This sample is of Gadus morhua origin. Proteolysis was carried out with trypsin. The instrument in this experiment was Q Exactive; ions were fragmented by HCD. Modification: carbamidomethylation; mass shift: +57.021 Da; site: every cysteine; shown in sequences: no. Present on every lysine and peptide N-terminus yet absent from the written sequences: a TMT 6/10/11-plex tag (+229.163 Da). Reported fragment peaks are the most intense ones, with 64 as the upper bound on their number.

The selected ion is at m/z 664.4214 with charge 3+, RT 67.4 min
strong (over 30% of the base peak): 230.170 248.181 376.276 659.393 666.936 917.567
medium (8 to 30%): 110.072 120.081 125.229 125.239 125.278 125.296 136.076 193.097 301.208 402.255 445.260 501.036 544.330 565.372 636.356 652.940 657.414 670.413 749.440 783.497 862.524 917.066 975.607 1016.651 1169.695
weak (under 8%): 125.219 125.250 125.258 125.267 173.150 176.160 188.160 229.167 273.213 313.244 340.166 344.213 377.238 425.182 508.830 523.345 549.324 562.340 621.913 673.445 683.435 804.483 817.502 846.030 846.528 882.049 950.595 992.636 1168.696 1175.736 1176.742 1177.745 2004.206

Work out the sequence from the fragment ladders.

Charge 3+ and m/z 664.4214 put the neutral mass of the precursor at 1990.242 Da.

y ladder, read from the C-terminal end, beginning with water plus a proton (19.018):
y1 376.276: +357.258 = K(+229.16)
y 562.340: +186.064 = possibly W, or A + D, or E + G
y 659.393: +97.053 = P
y 1016.651: +357.258 = K(+229.16)
Final y -> MH+: 974.60 = a gap, not read here

Start at 1.007 (a proton) and follow the b series from the N-terminus:
b1 301.208: +300.201 = A with the terminal +229.16
b2 402.255: +101.047 = T
b3 549.324: +147.069 = F
b4 636.356: +87.032 = S
b5 749.440: +113.084 = L/I
b6 862.524: +113.084 = L/I
b7 975.607: +113.083 = L/I

Result: ATFSLLLKP<gap 186.064>K, incomplete where a mass is shown. Mass does not tell L from I, so L stands for either.

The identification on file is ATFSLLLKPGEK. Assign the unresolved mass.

Gap 186.064 -> GE (186.064)
Its calculated mass is 1990.244 Da, and the precursor gives 1990.242.

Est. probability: 0.99
Matched peaks: 376.276 is y1, 562.340 is y3, 659.393 is y4, 1016.651 is y5, 508.830 is y5++, 565.372 is y6++, 621.913 is y7++, 846.030 is y11++, 301.208 is b1, 402.255 is b2, 549.324 is b3, 636.356 is b4, 749.440 is b5, 862.524 is b6, 975.607 is b7, 666.936 is b8++, 544.330 is y3-H2O, 273.213 is a1, 120.081 is F immonium, 230.170 is cleaved tag, 846.528 is y11++ isotope